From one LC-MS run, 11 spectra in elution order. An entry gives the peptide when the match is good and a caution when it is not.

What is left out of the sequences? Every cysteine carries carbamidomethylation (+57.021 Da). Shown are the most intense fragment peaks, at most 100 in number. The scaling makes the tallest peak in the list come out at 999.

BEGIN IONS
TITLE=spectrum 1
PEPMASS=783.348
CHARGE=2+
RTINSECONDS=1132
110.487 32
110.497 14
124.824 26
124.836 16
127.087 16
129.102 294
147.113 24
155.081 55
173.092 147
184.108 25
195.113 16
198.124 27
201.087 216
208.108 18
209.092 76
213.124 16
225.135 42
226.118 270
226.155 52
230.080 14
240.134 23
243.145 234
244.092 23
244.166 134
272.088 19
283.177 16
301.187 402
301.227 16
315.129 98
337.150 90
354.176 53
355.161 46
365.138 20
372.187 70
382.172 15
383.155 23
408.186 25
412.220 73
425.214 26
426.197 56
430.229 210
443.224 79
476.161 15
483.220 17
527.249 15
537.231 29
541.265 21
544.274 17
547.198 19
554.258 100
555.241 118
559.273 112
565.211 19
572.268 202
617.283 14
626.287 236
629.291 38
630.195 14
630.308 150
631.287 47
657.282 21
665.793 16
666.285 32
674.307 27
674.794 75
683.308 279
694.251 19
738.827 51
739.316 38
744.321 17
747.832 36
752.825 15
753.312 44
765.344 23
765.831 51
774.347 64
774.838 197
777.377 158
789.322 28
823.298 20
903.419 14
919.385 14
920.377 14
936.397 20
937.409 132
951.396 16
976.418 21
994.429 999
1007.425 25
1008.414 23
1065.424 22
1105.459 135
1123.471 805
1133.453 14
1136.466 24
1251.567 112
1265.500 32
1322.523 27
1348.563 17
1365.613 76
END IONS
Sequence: AENKEGCFAEEGPK
How sure: 99%
Lower-ranked matches: none in contention
PTMs: only the fixed ones
Elemental formula: C65H100N18O25S
Backbone bonds with an ion: 13 of 13
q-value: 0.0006
Order not fixed by the main ion series: none
Explained peaks: 147.113 (y1), 244.166 (y2), 301.187 (y3), 430.229 (y4), 559.273 (y5), 630.308 (y6), 777.377 (y7), 937.409 (y8), 994.429 (y9), 1123.471 (y10), 1251.567 (y11), 626.287 (y11²⁺), 1365.613 (y12), 683.308 (y12²⁺), 747.832 (y13²⁺), 201.087 (b2), 315.129 (b3), 443.224 (b4), 572.268 (b5), 629.291 (b6), 789.322 (b7), 1007.425 (b9), 1136.466 (b10), 1265.500 (b11), 1322.523 (b12), 129.102 (y1-H2O), 226.155 (y2-H2O), 283.177 (y3-H2O), 412.220 (y4-H2O), 541.265 (y5-H2O), 920.377 (y8-NH3), 976.418 (y9-H2O), 1105.459 (y10-H2O), 617.283 (y11-H2O²⁺), 674.307 (y12-H2O²⁺), 674.794 (y12-NH3²⁺), 738.827 (y13-H2O²⁺), 739.316 (y13-NH3²⁺), 425.214 (b4-H2O), 426.197 (b4-NH3), 554.258 (b5-H2O), 555.241 (b5-NH3), 173.092 (a2), 544.274 (a5), 774.347 (precursor-H2O²⁺), 774.838 (precursor-NH3²⁺), 127.087 (internal GP-CO), 155.081 (internal GP), 243.145 (internal NK), 244.092 (internal EN), 354.176 (internal ENK-H2O), 372.187 (internal ENK)

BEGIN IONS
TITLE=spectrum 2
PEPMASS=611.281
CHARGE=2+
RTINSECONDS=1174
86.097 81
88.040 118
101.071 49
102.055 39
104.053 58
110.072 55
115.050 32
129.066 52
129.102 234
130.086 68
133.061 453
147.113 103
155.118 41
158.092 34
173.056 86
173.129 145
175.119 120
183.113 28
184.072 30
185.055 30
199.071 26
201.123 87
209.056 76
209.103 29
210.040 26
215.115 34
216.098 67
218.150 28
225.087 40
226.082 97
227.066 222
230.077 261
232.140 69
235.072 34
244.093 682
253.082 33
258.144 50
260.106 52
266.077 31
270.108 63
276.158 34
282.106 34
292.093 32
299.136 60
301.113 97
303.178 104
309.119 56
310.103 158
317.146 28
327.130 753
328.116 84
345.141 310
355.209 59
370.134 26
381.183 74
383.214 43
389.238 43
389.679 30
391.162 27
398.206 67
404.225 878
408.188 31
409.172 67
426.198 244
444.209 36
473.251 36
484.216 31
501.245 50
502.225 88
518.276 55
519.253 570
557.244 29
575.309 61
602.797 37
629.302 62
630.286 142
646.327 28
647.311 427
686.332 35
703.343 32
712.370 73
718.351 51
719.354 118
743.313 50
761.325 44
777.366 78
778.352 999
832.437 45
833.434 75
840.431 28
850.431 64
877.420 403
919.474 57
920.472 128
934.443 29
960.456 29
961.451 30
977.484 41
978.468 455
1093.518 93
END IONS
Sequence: DQTVMQN[Deamidated]TAGR
How sure: 99%
Lower-ranked matches: none in contention
PTMs: deamidation on N7
Elemental formula: C47H80N16O20S
Backbone bonds with an ion: 9 of 10
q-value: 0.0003
Order not fixed by the main ion series: D1-Q2
Explained peaks: 175.119 (y1), 232.140 (y2), 303.178 (y3), 404.225 (y4), 519.253 (y5), 647.311 (y6), 778.352 (y7), 389.679 (y7²⁺), 877.420 (y8), 978.468 (y9), 244.093 (b2), 345.141 (b3), 444.209 (b4), 158.092 (y1-NH3), 215.115 (y2-NH3), 501.245 (y5-H2O), 502.225 (y5-NH3), 629.302 (y6-H2O), 630.286 (y6-NH3), 761.325 (y7-NH3), 960.456 (y9-H2O), 226.082 (b2-H2O), 227.066 (b2-NH3), 327.130 (b3-H2O), 328.116 (b3-NH3), 426.198 (b4-H2O), 557.244 (b5-H2O), 88.040 (a1), 216.098 (a2), 317.146 (a3), 129.066 (internal AG), 173.129 (internal TV-CO), 183.113 (internal TV-H2O), 201.123 (internal TV), 260.106 (internal MQ), 101.071 (imm Q), 104.053 (imm M), 961.451 (y9-H2O+i)

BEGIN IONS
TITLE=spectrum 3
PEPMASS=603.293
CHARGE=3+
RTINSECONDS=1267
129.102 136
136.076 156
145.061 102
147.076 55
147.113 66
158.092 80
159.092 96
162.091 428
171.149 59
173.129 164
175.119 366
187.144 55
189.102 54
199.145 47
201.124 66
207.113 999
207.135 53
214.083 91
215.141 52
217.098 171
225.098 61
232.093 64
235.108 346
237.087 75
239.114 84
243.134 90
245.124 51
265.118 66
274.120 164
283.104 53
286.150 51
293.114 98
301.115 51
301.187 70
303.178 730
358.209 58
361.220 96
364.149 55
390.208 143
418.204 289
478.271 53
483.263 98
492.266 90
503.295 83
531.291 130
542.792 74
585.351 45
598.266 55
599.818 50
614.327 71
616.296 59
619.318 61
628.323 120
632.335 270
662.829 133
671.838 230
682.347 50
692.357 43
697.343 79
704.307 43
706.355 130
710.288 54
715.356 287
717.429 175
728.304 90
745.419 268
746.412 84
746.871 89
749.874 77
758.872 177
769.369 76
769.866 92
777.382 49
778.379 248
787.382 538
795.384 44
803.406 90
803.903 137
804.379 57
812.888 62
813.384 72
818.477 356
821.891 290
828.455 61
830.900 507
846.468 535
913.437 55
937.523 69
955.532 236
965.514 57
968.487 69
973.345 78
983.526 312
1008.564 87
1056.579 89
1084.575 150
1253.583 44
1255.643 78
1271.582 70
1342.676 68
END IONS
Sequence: FSGSSSGNTHTLTIS[Formyl]GAR
How sure: 80%
Lower-ranked matches: FSGSSSGNTHTLT[Formyl]ISGAR (10%)
Explained peaks (first sequence): 175.119 (y1), 303.178 (y3), 418.204 (y4), 531.291 (y5), 632.335 (y6), 745.419 (y7), 846.468 (y8), 983.526 (y9), 492.266 (y9²⁺), 1084.575 (y10), 542.792 (y10²⁺), 599.818 (y11²⁺), 1255.643 (y12), 628.323 (y12²⁺), 1342.676 (y13), 671.838 (y13²⁺), 715.356 (y14²⁺), 758.872 (y15²⁺), 787.382 (y16²⁺), 830.900 (y17²⁺), 235.108 (b2), 158.092 (y1-NH3), 286.150 (y3-NH3), 614.327 (y6-H2O), 828.455 (y8-H2O), 965.514 (y9-H2O), 483.263 (y9-H2O²⁺), 619.318 (y12-H2O²⁺), 662.829 (y13-H2O²⁺), 706.355 (y14-H2O²⁺), 778.379 (y16-H2O²⁺), 821.891 (y17-H2O²⁺), 217.098 (b2-H2O), 274.120 (b3-H2O), 207.113 (a2), 145.061 (internal SG), 187.144 (internal TL-CO), 214.083 (internal SGS-H2O), 215.141 (internal TL), 232.093 (internal SGS), 239.114 (internal TH)

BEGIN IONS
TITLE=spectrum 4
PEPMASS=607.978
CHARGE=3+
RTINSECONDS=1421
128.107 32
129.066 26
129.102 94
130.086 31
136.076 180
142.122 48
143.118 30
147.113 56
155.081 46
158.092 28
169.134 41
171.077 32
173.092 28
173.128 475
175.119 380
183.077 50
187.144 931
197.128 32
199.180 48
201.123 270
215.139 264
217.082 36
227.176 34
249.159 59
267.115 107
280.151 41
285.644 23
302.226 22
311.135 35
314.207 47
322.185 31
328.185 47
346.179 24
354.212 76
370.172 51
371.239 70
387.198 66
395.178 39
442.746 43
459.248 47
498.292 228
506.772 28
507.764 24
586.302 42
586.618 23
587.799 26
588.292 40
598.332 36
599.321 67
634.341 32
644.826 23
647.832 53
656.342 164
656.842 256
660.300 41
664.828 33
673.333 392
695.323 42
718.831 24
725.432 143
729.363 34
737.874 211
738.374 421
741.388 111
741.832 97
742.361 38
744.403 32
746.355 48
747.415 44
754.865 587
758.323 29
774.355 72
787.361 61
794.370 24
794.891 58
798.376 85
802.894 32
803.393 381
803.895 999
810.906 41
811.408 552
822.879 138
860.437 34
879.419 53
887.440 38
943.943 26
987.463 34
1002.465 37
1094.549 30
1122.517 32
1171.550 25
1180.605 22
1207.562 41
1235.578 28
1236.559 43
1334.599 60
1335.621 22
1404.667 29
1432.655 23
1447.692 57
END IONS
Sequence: TVIYGNYNRPSGIPDR
How sure: 75%
Lower-ranked matches: none in contention
Explained peaks: 175.119 (y1), 387.198 (y3), 741.388 (y7), 587.799 (y10²⁺), 644.826 (y11²⁺), 673.333 (y12²⁺), 754.865 (y13²⁺), 201.123 (b2), 314.207 (b3), 158.092 (y1-NH3), 370.172 (y3-NH3), 746.355 (y13-NH3²⁺), 802.894 (y14-NH3²⁺), 794.370 (b7-NH3), 173.128 (a2), 136.076 (imm Y)

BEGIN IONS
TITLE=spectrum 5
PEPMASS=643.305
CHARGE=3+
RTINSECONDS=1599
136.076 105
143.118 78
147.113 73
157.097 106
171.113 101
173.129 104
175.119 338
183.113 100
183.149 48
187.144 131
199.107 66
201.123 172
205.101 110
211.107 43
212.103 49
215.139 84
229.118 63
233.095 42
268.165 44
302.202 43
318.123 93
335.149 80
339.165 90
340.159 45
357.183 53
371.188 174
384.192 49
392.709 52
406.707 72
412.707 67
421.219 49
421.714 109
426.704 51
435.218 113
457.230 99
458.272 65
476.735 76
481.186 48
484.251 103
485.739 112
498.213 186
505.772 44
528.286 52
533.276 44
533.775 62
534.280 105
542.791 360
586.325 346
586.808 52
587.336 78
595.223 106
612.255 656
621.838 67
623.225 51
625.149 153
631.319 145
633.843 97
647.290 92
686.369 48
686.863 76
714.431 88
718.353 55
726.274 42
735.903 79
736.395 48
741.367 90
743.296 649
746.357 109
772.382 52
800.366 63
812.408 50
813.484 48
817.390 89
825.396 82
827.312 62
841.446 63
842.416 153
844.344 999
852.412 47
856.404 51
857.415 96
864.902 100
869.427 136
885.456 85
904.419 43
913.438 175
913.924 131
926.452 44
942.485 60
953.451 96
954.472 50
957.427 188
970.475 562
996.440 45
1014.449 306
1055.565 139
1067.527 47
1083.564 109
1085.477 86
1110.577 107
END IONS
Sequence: TPERFPNAGLTMNYCR selected as M+1
How sure: 99%
Lower-ranked matches: none in contention
PTMs: only the fixed ones
Elemental formula: C82H127N25O25S2
Backbone bonds with an ion: 12 of 15
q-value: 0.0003
Order not fixed by the main ion series: T1-P2, E3-R4, P6-N7
Explained peaks: 175.119 (y1), 335.149 (y2), 498.213 (y3), 612.255 (y4), 743.296 (y5), 844.344 (y6), 957.427 (y7), 1014.449 (y8), 1085.477 (y9), 864.902 (y14²⁺), 199.107 (b2), 484.251 (b4), 631.319 (b5), 842.416 (b7), 421.714 (b7²⁺), 457.230 (b8²⁺), 970.475 (b9), 485.739 (b9²⁺), 1083.564 (b10), 318.123 (y2-NH3), 481.186 (y3-NH3), 595.223 (y4-NH3), 726.274 (y5-NH3), 827.312 (y6-NH3), 996.440 (y8-H2O), 904.419 (y15-H2O²⁺), 825.396 (b7-NH3), 412.707 (b7-H2O²⁺), 953.451 (b9-NH3), 476.735 (b9-H2O²⁺), 533.276 (b10-H2O²⁺), 533.775 (b10-NH3²⁺), 171.113 (a2), 942.485 (a9), 1055.565 (a10), 187.144 (internal LT-CO), 205.101 (internal TM-CO), 212.103 (internal PN), 215.139 (internal LT), 233.095 (internal TM), 340.159 (internal PNAG), 741.367 (internal PERFPN), 136.076 (imm Y), 534.280 (b10-NH3²⁺+i)

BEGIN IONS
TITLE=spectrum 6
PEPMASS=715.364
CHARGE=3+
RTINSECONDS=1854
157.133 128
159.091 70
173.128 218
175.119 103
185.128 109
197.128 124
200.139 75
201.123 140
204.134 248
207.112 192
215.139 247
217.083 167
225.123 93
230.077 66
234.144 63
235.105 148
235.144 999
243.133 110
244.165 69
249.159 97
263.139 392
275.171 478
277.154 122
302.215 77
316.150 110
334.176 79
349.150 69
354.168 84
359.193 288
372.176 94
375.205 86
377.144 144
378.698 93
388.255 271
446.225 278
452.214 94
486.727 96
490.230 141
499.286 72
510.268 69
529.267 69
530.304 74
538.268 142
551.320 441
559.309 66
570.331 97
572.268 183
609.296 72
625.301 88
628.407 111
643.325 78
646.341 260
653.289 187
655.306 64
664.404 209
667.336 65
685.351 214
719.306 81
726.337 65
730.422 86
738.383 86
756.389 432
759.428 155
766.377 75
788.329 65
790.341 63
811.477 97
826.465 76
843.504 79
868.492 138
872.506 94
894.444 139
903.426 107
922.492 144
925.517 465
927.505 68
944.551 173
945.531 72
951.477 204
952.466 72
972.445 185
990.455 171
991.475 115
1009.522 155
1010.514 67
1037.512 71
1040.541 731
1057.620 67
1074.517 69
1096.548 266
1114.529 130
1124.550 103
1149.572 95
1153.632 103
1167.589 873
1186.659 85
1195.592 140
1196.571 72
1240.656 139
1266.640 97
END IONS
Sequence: IAKGEADAM[Oxidation]SLDGGFIYIAGK selected as M+1
How sure: 99%
Lower-ranked matches: none in contention
PTMs: oxidation on M9
Elemental formula: C95H151N23O31S
Backbone bonds with an ion: 15 of 20
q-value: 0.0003
Order not fixed by the main ion series: I1-A2, K3-E5, A6-D7, G20-K21
Explained peaks: 204.134 (y2), 275.171 (y3), 388.255 (y4), 551.320 (y5), 664.404 (y6), 811.477 (y7), 868.492 (y8), 925.517 (y9), 1040.541 (y10), 1153.632 (y11), 1240.656 (y12), 185.128 (b2), 499.286 (b5), 685.351 (b7), 756.389 (b8), 378.698 (b8²⁺), 903.426 (b9), 452.214 (b9²⁺), 990.455 (b10), 277.154 (b6-NH3²⁺), 667.336 (b7-H2O), 334.176 (b7-H2O²⁺), 738.383 (b8-H2O), 972.445 (b10-H2O), 486.727 (b10-H2O²⁺), 157.133 (a2), 230.077 (internal DGG), 316.150 (internal SLD), 375.205 (internal GGFI), 377.144 (internal DGGF)

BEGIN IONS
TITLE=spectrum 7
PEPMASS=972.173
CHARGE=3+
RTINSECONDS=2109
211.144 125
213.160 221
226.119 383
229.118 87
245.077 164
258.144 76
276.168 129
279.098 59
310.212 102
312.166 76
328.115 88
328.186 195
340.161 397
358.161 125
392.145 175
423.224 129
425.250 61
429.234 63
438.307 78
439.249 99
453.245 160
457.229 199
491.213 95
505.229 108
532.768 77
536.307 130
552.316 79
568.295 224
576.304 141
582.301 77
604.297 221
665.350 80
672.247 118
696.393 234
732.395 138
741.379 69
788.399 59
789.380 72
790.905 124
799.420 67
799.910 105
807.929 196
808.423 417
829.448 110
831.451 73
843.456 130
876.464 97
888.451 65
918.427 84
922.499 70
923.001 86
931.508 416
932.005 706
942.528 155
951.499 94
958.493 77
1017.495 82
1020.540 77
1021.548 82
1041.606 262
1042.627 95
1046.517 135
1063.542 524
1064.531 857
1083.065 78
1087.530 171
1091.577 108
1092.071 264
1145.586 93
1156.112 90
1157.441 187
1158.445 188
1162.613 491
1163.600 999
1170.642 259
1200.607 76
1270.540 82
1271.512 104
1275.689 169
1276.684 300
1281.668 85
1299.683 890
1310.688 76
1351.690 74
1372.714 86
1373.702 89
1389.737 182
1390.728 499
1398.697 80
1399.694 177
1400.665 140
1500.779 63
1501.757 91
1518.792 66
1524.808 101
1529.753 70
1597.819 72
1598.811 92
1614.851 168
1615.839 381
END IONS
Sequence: N[Deamidated]LQVALTSKQQSLETAMSFVARNTFK selected as M+1
How sure: 35%
Lower-ranked matches: none in contention
Explained peaks: 1200.607 (y10), 1372.714 (y12), 1501.757 (y13), 1614.851 (y14), 807.929 (y14²⁺), 229.118 (b2), 1299.683 (b12), 1310.688 (b24²⁺), 1597.819 (y14-NH3), 799.420 (y14-NH3²⁺), 1390.728 (y25-H2O²⁺), 1281.668 (b12-H2O), 1524.808 (b14-NH3), 1598.811 (y14-NH3+i)

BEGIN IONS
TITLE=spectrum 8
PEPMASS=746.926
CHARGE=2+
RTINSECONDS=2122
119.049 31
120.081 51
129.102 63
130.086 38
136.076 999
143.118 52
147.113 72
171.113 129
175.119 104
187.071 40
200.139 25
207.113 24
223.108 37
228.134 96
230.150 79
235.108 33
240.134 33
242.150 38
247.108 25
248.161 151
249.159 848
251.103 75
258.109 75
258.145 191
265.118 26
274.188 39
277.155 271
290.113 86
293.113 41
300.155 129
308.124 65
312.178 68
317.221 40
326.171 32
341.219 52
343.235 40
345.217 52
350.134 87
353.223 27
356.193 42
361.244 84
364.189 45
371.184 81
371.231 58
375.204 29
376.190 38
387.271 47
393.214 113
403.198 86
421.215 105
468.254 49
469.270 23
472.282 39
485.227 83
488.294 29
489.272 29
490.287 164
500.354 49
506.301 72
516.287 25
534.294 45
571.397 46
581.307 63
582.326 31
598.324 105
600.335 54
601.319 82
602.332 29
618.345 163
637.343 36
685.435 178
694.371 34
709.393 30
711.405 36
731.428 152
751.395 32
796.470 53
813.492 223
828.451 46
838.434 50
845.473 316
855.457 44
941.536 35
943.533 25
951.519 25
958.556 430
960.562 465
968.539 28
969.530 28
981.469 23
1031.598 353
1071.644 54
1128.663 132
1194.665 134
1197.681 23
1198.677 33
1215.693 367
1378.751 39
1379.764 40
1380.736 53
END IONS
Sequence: IYSGILNLQEITK selected as M+1
How sure: 99%
Lower-ranked matches: none in contention
PTMs: none
Elemental formula: C68H114N16O21
Backbone bonds with an ion: 12 of 12
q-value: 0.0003
Order not fixed by the main ion series: none
Explained peaks: 147.113 (y1), 248.161 (y2), 361.244 (y3), 490.287 (y4), 618.345 (y5), 731.428 (y6), 845.473 (y7), 958.556 (y8), 1071.644 (y9), 1128.663 (y10), 1215.693 (y11), 1378.751 (y12), 277.155 (b2), 364.189 (b3), 534.294 (b5), 129.102 (y1-H2O), 130.086 (y1-NH3), 230.150 (y2-H2O), 343.235 (y3-H2O), 600.335 (y5-H2O), 601.319 (y5-NH3), 828.451 (y7-NH3), 941.536 (y8-NH3), 1197.681 (y11-H2O), 1198.677 (y11-NH3), 403.198 (b4-H2O), 516.287 (b5-H2O), 249.159 (a2), 506.301 (a5), 143.118 (internal GI-CO), 171.113 (internal GI), 200.139 (internal LN-CO), 223.108 (internal YS-CO), 228.134 (internal LN), 240.134 (internal SGI-H2O), 242.150 (internal LQ), 251.103 (internal YS), 258.109 (internal QE), 258.145 (internal SGI), 290.113 (internal YSG-H2O), 308.124 (internal YSG), 341.219 (internal ILN), 356.193 (internal NLQ), 371.231 (internal SGIL), 136.076 (imm Y), 1379.764 (y12+i)

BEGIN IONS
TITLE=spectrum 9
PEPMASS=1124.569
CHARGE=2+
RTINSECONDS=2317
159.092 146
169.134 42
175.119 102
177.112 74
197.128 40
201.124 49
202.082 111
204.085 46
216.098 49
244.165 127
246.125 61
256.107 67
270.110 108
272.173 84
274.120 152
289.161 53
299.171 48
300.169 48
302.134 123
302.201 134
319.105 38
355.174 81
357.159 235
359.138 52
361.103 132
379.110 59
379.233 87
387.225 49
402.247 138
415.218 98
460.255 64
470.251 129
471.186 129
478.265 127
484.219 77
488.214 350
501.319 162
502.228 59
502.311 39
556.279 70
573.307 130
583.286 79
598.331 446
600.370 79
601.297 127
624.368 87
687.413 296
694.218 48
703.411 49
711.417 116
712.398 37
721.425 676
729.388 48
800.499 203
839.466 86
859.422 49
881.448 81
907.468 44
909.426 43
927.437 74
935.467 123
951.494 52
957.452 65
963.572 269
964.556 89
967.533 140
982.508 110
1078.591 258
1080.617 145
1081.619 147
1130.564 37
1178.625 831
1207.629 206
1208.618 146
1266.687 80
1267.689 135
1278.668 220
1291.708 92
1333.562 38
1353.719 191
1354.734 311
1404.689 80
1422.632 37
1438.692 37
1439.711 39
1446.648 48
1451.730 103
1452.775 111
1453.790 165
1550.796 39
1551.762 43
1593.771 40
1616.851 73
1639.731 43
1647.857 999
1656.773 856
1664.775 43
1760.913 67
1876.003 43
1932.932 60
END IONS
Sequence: WSVDIPVCIPVTCPPPSVPK
How sure: 90%
Lower-ranked matches: none in contention
PTMs: only the fixed ones
Elemental formula: C103H162N24O28S2
Backbone bonds with an ion: 13 of 19
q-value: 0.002
Order not fixed by the main ion series: W1-S2, P10-V11, P15-V18, P19-K20
Explained peaks: 244.165 (y2), 624.368 (y6), 721.425 (y7), 881.448 (y8), 982.508 (y9), 1178.625 (y11), 1291.708 (y12), 1451.730 (y13), 1550.796 (y14), 1647.857 (y15), 1760.913 (y16), 1876.003 (y17), 274.120 (b2), 488.214 (b4), 601.297 (b5), 957.452 (b8), 703.411 (y7-H2O), 256.107 (b2-H2O), 355.174 (b3-H2O), 583.286 (b5-H2O), 246.125 (a2), 302.134 (internal SVD), 357.159 (internal PVC), 359.138 (internal TCP), 415.218 (internal SVDI), 478.265 (internal PPPSV), 159.092 (imm W)

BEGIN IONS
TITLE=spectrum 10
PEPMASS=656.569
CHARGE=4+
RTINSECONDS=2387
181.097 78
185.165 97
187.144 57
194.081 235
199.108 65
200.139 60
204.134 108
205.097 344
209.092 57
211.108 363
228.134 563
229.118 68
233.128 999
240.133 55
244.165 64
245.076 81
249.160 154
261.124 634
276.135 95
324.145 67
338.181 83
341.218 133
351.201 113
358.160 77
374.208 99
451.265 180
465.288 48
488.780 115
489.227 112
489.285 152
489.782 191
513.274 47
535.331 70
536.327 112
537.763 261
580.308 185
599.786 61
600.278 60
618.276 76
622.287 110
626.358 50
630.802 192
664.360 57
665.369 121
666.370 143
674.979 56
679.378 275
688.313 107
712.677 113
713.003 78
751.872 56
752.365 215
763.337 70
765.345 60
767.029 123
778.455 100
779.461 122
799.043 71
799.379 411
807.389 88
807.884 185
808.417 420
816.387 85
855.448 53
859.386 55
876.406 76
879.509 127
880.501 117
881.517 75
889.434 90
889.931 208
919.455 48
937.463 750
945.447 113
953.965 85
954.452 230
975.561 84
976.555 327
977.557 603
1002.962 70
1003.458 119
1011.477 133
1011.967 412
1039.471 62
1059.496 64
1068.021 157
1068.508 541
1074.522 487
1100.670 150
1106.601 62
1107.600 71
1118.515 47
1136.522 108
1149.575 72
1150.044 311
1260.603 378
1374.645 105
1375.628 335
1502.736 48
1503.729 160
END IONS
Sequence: VQPYLDEFQKN[Deamidated]WHEEVELYR
How sure: 98%
Lower-ranked matches: none in contention
PTMs: deamidation on N11
Elemental formula: C121H171N29O37
Backbone bonds with an ion: 17 of 19
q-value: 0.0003
Order not fixed by the main ion series: V1-Q2, Y19-R20
Explained peaks: 338.181 (y2), 451.265 (y3), 580.308 (y4), 679.378 (y5), 808.417 (y6), 937.463 (y7), 1074.522 (y8), 537.763 (y8²⁺), 1260.603 (y9), 630.802 (y9²⁺), 1375.628 (y10), 688.313 (y10²⁺), 1503.729 (y11), 752.365 (y11²⁺), 816.387 (y12²⁺), 889.931 (y13²⁺), 954.452 (y14²⁺), 1011.967 (y15²⁺), 674.979 (y15³⁺), 1068.508 (y16²⁺), 712.677 (y16³⁺), 1150.044 (y17²⁺), 767.029 (y17³⁺), 799.379 (y18³⁺), 599.786 (y18⁴⁺), 228.134 (b2), 919.455 (y7-H2O), 622.287 (y9-NH3²⁺), 807.389 (y12-H2O²⁺), 807.884 (y12-NH3²⁺), 945.447 (y14-H2O²⁺), 1002.962 (y15-H2O²⁺), 1003.458 (y15-NH3²⁺), 1059.496 (y16-H2O²⁺), 211.108 (b2-NH3), 200.139 (a2), 229.118 (internal LD), 233.128 (internal PY-CO), 245.076 (internal DE), 261.124 (internal PY), 276.135 (internal FQ), 324.145 (internal WH), 358.160 (internal LDE), 374.208 (internal PYL), 618.276 (internal PYLDE), 765.345 (internal PYLDEF)

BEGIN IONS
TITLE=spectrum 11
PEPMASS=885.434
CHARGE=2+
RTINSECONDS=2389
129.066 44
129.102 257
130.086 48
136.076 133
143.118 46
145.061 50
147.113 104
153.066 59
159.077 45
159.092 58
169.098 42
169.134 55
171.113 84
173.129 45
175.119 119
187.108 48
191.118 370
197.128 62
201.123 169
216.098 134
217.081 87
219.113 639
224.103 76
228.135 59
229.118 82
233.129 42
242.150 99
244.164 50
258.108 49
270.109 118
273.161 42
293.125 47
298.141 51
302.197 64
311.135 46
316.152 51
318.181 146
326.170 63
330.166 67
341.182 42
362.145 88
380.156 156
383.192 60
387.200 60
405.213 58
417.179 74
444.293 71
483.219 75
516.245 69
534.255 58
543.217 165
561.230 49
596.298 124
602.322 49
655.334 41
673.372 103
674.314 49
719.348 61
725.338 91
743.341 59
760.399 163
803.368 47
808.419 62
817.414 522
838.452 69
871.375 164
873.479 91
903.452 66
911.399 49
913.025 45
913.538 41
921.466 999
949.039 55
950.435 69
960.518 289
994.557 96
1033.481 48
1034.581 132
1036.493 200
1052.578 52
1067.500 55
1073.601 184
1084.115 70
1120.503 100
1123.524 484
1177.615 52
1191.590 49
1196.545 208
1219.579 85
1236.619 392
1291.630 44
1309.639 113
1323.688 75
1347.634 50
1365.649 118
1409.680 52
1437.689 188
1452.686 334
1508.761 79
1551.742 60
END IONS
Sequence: AFVSELSDPVELQVAGS with a sodium ion in place of a proton (+21.982 Da) (unlocalised)
How sure: 90%
Lower-ranked matches: none in contention
Explained peaks: 1036.493 (y10), 1123.524 (y11), 1236.619 (y12), 1365.649 (y13), 1452.686 (y14), 1551.742 (y15), 219.113 (b2), 318.181 (b3), 405.213 (b4), 534.255 (b5), 871.375 (b8), 1067.500 (b10), 1196.545 (b11), 1309.639 (b12), 1437.689 (b13), 145.061 (y2-H2O), 216.098 (y3-H2O), 1219.579 (y12-NH3), 1347.634 (y13-H2O), 387.200 (b4-H2O), 516.245 (b5-H2O), 1291.630 (b12-H2O), 191.118 (a2), 228.135 (internal VAG), 298.141 (internal VSE-H2O), 316.152 (internal VSE), 326.170 (internal PVE), 330.166 (internal SEL)

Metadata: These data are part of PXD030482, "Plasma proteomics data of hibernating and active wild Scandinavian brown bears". The material is from Ursus arctos arctos. Experimental condition: material: blood plasma (EDTA); extract: 50K MWCO filter permeate. Digestion was done with trypsin. The peptide ions were fragmented by HCD; the mass spectrometer was Q Exactive HF.